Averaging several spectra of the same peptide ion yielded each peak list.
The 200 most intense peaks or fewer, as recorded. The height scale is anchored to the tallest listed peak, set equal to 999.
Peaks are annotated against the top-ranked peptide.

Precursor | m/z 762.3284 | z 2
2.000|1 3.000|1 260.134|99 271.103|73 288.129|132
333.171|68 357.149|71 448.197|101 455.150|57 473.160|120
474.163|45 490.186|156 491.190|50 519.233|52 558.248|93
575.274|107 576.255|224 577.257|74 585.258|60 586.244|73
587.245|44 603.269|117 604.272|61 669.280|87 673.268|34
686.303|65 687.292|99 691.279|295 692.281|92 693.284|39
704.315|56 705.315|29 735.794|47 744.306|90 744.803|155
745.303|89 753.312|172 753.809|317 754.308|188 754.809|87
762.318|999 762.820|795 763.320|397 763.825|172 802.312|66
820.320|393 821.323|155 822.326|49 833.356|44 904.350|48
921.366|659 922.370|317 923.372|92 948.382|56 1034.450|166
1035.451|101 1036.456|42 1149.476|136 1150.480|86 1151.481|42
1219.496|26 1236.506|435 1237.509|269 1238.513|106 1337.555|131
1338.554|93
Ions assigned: 333.171 (y3 +EGK), 448.197 (y4 +D), 519.233 (y5 +A), 576.255 (y6 +G), 691.279 (y7 +D), 820.320 (y8 +E), 921.366 (y9 +T), 1034.450 (y10 +L), 1149.476 (y11 +D), 1236.506 (y12 +S), 1337.555 (y13 +T), 669.280 (y13²⁺), 288.129 (b2 +WT), 490.186 (b4 +SD), 603.269 (b5 +L), 704.315 (b6 +T), 833.356 (b7 +E), 948.382 (b8 +D), 558.248 (y6-H2O), 673.268 (y7-H2O), 802.312 (y8-H2O), 357.149 (b3-H2O), 585.258 (b5-H2O), 686.303 (b6-H2O), 260.134 (a2), 575.274 (a5), 753.312 (p-H2O²⁺), 753.809 (p-NH3²⁺), 762.318 (p²⁺), 491.190 (b4 iso1), 577.257 (y6 iso1), 604.272 (b5 iso1), 692.281 (y7 iso1), 693.284 (y7 iso2), 705.315 (b6 iso1), 754.308 (p-NH3²⁺ iso1), 754.809 (p-NH3²⁺ iso2), 762.820 (p²⁺ iso1), 763.320 (p²⁺ iso2), 763.825 (p²⁺ iso3), 821.323 (y8 iso1), 822.326 (y8 iso2), 922.370 (y9 iso1), 923.372 (y9 iso2), 1035.451 (y10 iso1), 1036.456 (y10 iso2), 1150.480 (y11 iso1), 1151.481 (y11 iso2), 1237.509 (y12 iso1), 1238.513 (y12 iso2), 1338.554 (y13 iso1)
Assignment: WTSDLTEDGADEGK - 99%
Modified residues: none | Elemental formula: C63H94N16O28 | Calculated mass: 1522.6423 Da | Intensity explained: 90% | Order not fixed by the main ion series: E12-K14

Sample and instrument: Source species: Zea mays. Note that fragmentation was by CID.